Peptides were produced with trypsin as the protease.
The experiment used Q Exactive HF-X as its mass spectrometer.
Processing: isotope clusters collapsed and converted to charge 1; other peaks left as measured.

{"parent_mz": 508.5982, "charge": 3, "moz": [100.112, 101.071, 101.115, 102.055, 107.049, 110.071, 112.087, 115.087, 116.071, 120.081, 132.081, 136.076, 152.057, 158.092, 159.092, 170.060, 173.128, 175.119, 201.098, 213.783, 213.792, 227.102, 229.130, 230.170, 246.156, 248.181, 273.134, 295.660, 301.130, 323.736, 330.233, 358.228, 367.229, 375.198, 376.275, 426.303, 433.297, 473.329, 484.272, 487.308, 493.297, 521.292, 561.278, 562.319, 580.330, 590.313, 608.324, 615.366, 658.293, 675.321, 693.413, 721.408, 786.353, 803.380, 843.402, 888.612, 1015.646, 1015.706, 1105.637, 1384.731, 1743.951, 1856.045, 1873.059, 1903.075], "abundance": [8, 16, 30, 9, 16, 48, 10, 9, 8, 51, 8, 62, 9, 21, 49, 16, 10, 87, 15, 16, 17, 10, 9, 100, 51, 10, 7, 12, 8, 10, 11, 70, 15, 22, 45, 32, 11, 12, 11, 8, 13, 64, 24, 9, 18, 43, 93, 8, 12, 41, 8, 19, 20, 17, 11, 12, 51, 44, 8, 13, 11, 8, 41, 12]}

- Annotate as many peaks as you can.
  {"101.071": "imm. Q", "102.055": "imm. E", "112.087": "imm. R-NH3", "136.076": "imm. Y", "158.092": "y1-NH3", "159.092": "imm. W", "175.119": "y1", "229.130": "y2-NH3", "230.170": "intact tag", "246.156": "y2", "273.134": "int. NW-CO", "301.130": "int. NW", "330.233": "a1", "358.228": "b1", "375.198": "y3", "493.297": "a2", "521.292": "b2", "561.278": "y4", "580.330": "a3", "590.313": "b3-H2O", "608.324": "b3", "658.293": "y5-NH3", "675.321": "y5", "693.413": "a4", "721.408": "b4", "786.353": "y6-NH3", "803.380": "y6"}

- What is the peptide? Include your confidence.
  [+229.1629]-QYSLQNWEAR
Posterior probability: 99%

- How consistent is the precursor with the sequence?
  The mass error is -0.2 ppm, as the calculated m/z is 508.5983.

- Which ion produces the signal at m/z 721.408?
  The peak at m/z 721.408 is assigned to b4, which represents the first 4 residues (QYSL), charge 1+.

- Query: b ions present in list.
  b1, b2, b3 and b4.